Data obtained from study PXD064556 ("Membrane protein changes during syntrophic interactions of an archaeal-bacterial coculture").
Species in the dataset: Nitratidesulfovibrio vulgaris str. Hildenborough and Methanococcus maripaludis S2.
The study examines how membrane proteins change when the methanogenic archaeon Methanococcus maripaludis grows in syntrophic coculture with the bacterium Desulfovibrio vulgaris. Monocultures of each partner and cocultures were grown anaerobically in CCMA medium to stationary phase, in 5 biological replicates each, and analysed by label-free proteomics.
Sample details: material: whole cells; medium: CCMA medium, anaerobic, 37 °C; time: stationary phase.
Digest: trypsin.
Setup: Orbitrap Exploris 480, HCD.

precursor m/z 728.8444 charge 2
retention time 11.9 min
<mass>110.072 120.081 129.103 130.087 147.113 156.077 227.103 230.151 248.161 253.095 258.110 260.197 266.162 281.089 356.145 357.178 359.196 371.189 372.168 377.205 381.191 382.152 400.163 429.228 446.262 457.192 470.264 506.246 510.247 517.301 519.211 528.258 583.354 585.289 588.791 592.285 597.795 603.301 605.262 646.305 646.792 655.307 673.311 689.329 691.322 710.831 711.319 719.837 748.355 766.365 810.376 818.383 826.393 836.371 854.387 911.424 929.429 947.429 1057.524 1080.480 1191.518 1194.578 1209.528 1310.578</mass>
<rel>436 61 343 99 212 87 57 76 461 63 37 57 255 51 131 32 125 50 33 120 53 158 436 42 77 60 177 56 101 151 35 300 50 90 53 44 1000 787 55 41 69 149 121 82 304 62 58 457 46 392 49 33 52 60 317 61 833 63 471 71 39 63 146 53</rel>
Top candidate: FDHKYYPEETK
Estimated probability: 99%
Alternatives: none in contention
Modifications: none | Calculated monoisotopic mass: 1455.6670 Da | Precursor mass error: +4.9 ppm | Bond coverage: 10 of 10 | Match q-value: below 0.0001 | From protein: Anaerobic Ribonucleoside-triphosphate reductase (nrdD, Q6M0P2) | Position in protein: 615-625 | Neutral mass: 1455.674 Da | Order taken from the database: none
Explained peaks: immonium H = 110.072 | immonium F = 120.081 | y1-H2O = 129.103 | y1-NH3 = 130.087 | y1 = 147.113 | internal PE = 227.103 | y2-H2O = 230.151 | y2 = 248.161 | internal DH = 253.095 | internal HK = 266.162 | internal PEE = 356.145 | y3-H2O = 359.196 | a3 = 372.168 | y3 = 377.205 | internal DHK = 381.191 | b3-H2O = 382.152 | b3 = 400.163 | internal HKY = 429.228 | internal PEET = 457.192 | y4 = 506.246 | b4-H2O = 510.247 | internal YPEE = 519.211 | b4 = 528.258 | y5-H2O = 585.289 | y9-H2O²⁺ = 588.791 | y9²⁺ = 597.795 | y5 = 603.301 | b9²⁺ = 605.262 | y10-H2O²⁺ = 646.305 | y10²⁺ = 655.307 | b5-H2O = 673.311 | b5 = 691.322 | precursor-H2O²⁺ = 719.837 | y6-H2O = 748.355 | y6 = 766.365 | a6 = 826.393 | b6-H2O = 836.371 | b6 = 854.387 | y7-H2O = 911.424 | y7 = 929.429 | y8 = 1057.524 | b8 = 1080.480 | b9-H2O = 1191.518 | y9 = 1194.578 | b9 = 1209.528 | b10 = 1310.578